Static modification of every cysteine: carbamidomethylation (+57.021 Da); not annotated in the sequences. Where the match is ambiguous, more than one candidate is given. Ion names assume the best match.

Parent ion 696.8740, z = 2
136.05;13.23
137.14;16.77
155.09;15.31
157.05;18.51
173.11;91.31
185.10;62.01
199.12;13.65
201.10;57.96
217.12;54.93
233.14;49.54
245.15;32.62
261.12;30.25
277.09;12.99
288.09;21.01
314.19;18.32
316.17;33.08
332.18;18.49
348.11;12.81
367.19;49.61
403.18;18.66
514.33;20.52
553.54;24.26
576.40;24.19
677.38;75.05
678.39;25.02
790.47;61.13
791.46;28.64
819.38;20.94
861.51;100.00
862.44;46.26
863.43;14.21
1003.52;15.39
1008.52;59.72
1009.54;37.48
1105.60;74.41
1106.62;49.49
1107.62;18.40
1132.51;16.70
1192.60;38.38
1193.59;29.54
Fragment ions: 185.10 (y1 +R[Label:13C(6)15N(4)]), 576.40 (y4 +YLD), 677.38 (y5 +T), 790.47 (y6 +I), 861.51 (y7 +A), 1008.52 (y8 +F), 1105.60 (y9 +P), 553.54 (y9(2+)), 1192.60 (y10 +S), 201.10 (b2 +SL), 288.09 (b3 +S), 367.19 (b4-18), 514.33 (b5-18), 173.11 (a2), 136.05 (imm(Y)), 678.39 (y5+i), 791.46 (y6+i), 862.44 (y7+i), 1009.54 (y8+i), 1106.62 (y9+i), 1193.59 (y10+i)
Top candidate: SLSPFAITYLDR[Label:13C(6)15N(4)] (0.99)
Calculated mass: 1391.7324 Da; Organism: Homo sapiens; Precursor neutral mass: 1391.733 Da; Order not shown by the fragments: S1-L2, Y9-D11

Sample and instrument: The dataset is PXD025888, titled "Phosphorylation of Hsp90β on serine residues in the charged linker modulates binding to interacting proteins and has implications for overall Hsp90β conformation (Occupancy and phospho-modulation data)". organism=Homo sapiens. The peptides were measured on Orbitrap Fusion. Fragments were measured at unit resolution, so match them within 0.5 m/z.